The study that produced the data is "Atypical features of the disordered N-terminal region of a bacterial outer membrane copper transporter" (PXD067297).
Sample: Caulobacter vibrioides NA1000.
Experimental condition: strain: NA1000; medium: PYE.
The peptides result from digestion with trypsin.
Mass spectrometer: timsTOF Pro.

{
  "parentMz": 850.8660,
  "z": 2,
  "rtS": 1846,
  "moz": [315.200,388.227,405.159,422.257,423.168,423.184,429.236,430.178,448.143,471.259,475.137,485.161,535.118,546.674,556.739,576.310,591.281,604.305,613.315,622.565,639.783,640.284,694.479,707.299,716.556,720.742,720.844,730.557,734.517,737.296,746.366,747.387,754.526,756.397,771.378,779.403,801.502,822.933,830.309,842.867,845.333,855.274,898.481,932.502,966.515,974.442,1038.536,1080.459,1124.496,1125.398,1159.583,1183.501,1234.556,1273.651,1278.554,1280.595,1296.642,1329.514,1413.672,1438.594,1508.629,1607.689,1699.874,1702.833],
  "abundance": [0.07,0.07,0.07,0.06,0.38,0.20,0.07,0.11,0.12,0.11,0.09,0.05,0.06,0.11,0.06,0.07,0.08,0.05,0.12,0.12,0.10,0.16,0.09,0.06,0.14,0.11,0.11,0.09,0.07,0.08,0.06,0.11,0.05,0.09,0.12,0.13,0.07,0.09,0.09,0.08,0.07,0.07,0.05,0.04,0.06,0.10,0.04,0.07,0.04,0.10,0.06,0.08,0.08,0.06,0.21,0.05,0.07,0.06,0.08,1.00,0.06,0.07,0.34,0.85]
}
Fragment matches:
b3-H2O	405.159
b3	423.168
y5	576.310
y11²⁺	639.783
y9	1124.496
b9	1125.398
y11	1278.554
b11	1329.514
y12	1438.594
Peptide candidates:
#1 YVC[Carbamidomethyl]PGC[Carbamidomethyl]DC[Carbamidomethyl]IFGPQK	probable
Molecular formula: C73H109N19O22S3; Precursor error: +1.0 ppm; Share of listed intensity explained: 26%; Bond coverage: 5 of 13; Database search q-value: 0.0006; From protein: Methyltransferase (CCNA_01748, A0A0H3C8W5); Protein positions: 117-130; Organism: Caulobacter vibrioides; Precursor neutral mass: 1699.717 Da